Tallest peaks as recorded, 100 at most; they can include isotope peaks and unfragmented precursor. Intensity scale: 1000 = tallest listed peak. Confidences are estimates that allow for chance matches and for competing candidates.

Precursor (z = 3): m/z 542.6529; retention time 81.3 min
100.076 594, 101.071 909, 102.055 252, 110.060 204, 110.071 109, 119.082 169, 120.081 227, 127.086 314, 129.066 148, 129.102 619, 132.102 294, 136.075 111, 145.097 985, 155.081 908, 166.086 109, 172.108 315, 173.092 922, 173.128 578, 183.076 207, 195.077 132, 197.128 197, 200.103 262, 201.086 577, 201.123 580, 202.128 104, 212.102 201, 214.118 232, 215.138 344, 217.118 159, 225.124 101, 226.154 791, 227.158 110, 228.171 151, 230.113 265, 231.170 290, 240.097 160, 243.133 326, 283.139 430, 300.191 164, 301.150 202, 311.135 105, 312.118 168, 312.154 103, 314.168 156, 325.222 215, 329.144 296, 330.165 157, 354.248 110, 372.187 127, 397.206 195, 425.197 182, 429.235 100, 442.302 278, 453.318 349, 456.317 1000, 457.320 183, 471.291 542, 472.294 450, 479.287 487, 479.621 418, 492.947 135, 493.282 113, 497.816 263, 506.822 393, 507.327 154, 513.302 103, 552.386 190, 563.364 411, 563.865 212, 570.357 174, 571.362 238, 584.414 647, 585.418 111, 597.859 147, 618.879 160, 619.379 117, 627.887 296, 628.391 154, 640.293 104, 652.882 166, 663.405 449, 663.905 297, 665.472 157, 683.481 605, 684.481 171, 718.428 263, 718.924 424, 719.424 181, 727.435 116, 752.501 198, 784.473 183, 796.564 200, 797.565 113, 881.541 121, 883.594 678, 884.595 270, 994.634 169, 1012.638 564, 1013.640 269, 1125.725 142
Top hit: ATQAEIESIVKPKVL
Chance of being right: 0.99
Modifications: none | Molecular formula: C73H128N18O23 | Precursor mass error: -1.9 ppm | Explained intensity: 73% | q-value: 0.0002 | Source protein: Reticulon-4 (RTN4, Q9NQC3) | Protein positions: 959-973 | Organism: Homo sapiens | Observed mass: 1624.937 Da | Residues whose order the peaks leave open: A1-T2, P12-K13
Marked peaks:
101.071: immonium Q
102.055: immonium E
132.102: y1
145.097: a2
155.081: b2-18
172.108: internal QA-28
173.092: b2
173.128: internal SI-28
183.076: internal AE-18
200.103: internal QA
201.086: internal AE
201.123: internal SI
202.128: internal SI M+1
212.102: internal TQ-18
215.138: internal EI-28
225.124: internal EI-18
226.154: internal KP
227.158: internal KP M+1
228.171: internal VK
230.113: internal TQ
231.170: y2
243.133: internal EI
283.139: b3-18
300.191: internal SIV
301.150: b3
311.135: internal QAE-18
312.154: internal IES-18
314.168: internal AEI
325.222: internal VKP
329.144: internal QAE
330.165: internal IES
354.248: internal KPK
372.187: b4
429.235: internal ESIV
442.302: y8^2
453.318: internal VKPK
456.317: y4
457.320: y4 M+1
497.816: y9-18^2
506.822: y9^2
507.327: y9^2 M+1
563.364: y10^2
563.865: y10^2 M+1
584.414: y5
585.418: y5 M+1
618.879: y11-18^2
619.379: y11-18^2 M+1
627.887: y11^2
628.391: y11^2 M+1
663.405: y12^2
663.905: y12^2 M+1
683.481: y6
684.481: y6 M+1
718.428: y13-18^2
718.924: y13-17^2
719.424: y13-17^2 M+1
727.435: y13^2
796.564: y7
797.565: y7 M+1
883.594: y8
884.595: y8 M+1
994.634: y9-18
1012.638: y9
1013.640: y9 M+1
1125.725: y10

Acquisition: Sample origin: Homo sapiens. Recorded for this sample: material: prefrontal cortex, sarkosyl-insoluble filament extract; clinical group: FTLD-TDP type C; extract: sarkosyl-insoluble, chymotrypsin digest; fraction: 1. The digestion used chymotrypsin. The fragmentation method was HCD, and the measurements were made on Q Exactive Plus.